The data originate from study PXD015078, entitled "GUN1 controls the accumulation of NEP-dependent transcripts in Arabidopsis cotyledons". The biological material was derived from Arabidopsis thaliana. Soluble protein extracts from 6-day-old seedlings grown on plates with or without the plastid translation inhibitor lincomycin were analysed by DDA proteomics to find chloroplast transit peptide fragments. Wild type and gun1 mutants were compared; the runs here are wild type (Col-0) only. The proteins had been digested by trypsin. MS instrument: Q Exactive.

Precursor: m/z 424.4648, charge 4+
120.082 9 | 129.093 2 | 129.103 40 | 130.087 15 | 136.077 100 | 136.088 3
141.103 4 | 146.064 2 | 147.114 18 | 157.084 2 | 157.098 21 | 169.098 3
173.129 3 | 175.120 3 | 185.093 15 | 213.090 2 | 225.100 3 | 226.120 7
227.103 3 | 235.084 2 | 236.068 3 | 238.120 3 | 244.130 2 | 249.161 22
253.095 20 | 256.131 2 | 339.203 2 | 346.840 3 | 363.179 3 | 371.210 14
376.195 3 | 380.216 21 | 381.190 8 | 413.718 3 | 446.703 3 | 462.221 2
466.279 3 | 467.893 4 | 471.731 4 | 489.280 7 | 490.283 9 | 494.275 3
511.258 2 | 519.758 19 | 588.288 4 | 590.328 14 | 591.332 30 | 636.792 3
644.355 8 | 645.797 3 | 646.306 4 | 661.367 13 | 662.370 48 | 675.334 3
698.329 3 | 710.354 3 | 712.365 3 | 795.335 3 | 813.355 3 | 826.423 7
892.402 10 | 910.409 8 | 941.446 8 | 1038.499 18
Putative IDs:
1. YLKDHPDNFRFDK (99%)
PTMs: none | Intensity explained: 47% | Bond coverage: 8 of 12 | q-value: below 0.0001 | Measured neutral mass: 1693.830 Da
Matched peaks:
147.114,y1
712.365,y5
826.423,y6
413.718,y6(2+)
941.446,y7
1038.499,y8
519.758,y8(2+)
346.840,y8(3+)
588.288,y9(2+)
645.797,y10(2+)
511.258,y12(3+)
129.103,y1-18
130.087,y1-17
244.130,y2-18
462.221,y7-18(2+)
636.792,y10-18(2+)
249.161,a2
381.190,internal KDH
494.275,internal LKDH
120.082,immonium F
136.077,immonium Y